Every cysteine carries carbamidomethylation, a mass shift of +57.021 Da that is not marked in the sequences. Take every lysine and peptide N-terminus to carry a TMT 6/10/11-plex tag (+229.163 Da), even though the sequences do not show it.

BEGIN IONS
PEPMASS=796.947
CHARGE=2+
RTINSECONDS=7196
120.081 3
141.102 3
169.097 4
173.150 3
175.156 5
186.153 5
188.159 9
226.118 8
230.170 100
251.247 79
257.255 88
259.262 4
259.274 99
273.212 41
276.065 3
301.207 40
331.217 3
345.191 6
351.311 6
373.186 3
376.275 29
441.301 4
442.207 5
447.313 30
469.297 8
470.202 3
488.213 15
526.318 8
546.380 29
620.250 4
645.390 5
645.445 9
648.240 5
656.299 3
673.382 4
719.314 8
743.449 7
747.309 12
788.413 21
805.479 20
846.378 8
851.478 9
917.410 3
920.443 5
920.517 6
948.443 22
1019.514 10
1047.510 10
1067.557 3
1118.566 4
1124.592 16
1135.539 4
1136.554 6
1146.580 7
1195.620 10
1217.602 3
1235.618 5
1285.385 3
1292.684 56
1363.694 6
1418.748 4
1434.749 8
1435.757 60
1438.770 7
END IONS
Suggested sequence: APAGFDCVVAK
Confidence: confident
Other candidates: none
PTMs: only the fixed ones
Calculated monoisotopic mass: 1591.8798 Da
Share of listed intensity explained: 51%
Bonds covered: 10 of 10
Measured neutral mass: 1591.879 Da
Fragment matches:
immonium F 120.081
internal-PAG 226.118
whole tag 230.170
a1 273.212
b1 301.207
internal-PAGF 373.186
y1 376.275
a3 441.301
y2 447.313
b3 469.297
internal-PAGFD 488.213
b4 526.318
y3 546.380
a5 645.390
y4 645.445
internal-PAGFDC 648.240
b5 673.382
b6 788.413
y5 805.479
a7 920.443
b7 948.443
a8 1019.514
b8 1047.510
y8 1124.592
b9 1146.580
y9 1195.620
y10 1292.684

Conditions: The origin of the sample is Mytilus galloprovincialis. Recorded for this sample: run type: fraction series; material: gills; mixed conditions: control, solvent control (acetone) and TDCPP 10 µg/L at 7 and 28 days; extract: high pH reversed-phase peptide fraction; fraction: fraction 5. Enzyme: trypsin. Instrument of acquisition: LTQ Orbitrap Elite.